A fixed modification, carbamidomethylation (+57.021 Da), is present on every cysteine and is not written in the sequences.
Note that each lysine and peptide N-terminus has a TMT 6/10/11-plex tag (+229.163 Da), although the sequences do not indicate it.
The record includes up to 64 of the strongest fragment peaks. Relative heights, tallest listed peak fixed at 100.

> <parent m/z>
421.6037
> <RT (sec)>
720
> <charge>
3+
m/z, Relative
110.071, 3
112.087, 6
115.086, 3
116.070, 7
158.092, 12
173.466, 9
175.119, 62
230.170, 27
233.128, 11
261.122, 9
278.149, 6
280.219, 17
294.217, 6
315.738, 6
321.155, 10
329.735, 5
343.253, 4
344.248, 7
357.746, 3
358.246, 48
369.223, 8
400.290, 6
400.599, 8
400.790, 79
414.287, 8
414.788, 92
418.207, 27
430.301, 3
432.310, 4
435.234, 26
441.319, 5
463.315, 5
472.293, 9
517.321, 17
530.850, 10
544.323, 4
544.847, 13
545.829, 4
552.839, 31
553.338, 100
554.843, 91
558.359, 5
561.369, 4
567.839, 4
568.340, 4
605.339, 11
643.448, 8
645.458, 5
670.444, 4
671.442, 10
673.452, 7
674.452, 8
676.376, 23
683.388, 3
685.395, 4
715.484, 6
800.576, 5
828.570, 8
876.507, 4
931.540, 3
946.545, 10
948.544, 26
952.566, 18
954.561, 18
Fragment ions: imm R-NH3 at 112.087, y1-NH3 at 158.092, y1 at 175.119, cleaved tag at 230.170, b1^2+ at 294.217, y2-NH3 at 321.155, b2^2+ at 329.735, b3^2+ at 358.246, b4^2+ at 414.788, y3-NH3 at 418.207, y3 at 435.234, b5^2+ at 463.315, b6^2+ at 544.847, y5 at 605.339, y6 at 676.376, b3 at 715.484, a4 at 800.576, b4 at 828.570
Ranked matches:
#1 KAGIPYR 99%
Mods: only the fixed ones
Elemental formula: C53[13C]8H101N13[15N]2O13
Theoretical neutral mass: 1261.7912 Da
Cleavages seen: 6 of 6
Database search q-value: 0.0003
Taxon: Chaetomium thermophilum

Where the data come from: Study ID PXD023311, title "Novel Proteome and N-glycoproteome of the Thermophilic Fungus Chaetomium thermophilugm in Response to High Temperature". The sample was prepared from Thermochaetoides thermophila. The study asks how the thermophilic fungus Chaetomium thermophilum adapts to high temperature. Mycelia grown for 3 days at the minimum, optimum and maximum growth temperatures (30, 50 and 55 °C) were compared by TMT-labelled quantitative proteomics and HILIC-enriched N-glycoproteomics. The sample: strain: CGMCC 3.17990; material: mycelium; medium: CCM medium; time: 3 days growth; temperature: 30, 50 and 55 °C mixed in one TMT set; fraction: 18. Proteolytic enzyme: trypsin. Recorded with HCD fragmentation (instrument: Q Exactive Plus).